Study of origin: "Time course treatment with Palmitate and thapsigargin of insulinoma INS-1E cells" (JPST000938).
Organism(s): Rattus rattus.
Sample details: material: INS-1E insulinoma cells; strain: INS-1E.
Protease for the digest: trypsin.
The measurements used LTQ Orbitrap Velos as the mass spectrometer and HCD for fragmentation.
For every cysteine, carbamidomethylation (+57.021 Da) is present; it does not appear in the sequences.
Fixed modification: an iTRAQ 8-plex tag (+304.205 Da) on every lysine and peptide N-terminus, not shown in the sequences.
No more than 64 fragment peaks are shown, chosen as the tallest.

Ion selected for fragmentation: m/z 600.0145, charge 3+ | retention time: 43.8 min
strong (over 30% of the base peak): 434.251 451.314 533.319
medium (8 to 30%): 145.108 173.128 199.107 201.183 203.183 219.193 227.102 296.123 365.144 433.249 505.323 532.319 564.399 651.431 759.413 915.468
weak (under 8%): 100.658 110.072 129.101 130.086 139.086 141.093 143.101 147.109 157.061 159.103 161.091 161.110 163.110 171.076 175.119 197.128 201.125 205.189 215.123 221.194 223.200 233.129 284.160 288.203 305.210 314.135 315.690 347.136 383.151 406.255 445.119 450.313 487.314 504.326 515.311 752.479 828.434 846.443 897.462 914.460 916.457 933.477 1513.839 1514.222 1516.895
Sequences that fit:
1. EVPESSLTSLK - firm
Modified residues: only the fixed ones
Formula: C65[13C]14H136N18[15N]2O26
Calculated mass: 1797.0345 Da
Precursor mass error: -7.1 ppm
Matched intensity: 66%
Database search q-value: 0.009
Order taken from the database: P3-E4
Annotated peaks: internal SL-CO (173.13) | internal VP (197.13) | internal PE-CO (199.11) | internal SL (201.13) | internal PE (227.10) | internal PES-H2O (296.12) | whole tag (305.21) | internal PES (314.14) | a1 (406.26) | b1 (434.25) | y1 (451.31) | a2 (505.32) | b2-H2O (515.31) | b2 (533.32) | y2 (564.40) | y3 (651.43) | y4 (752.48) | b4 (759.41) | b5-H2O (828.43) | b5 (846.44) | b6-H2O (915.47) | b6-H2O M+1 (916.46) | b6 (933.48)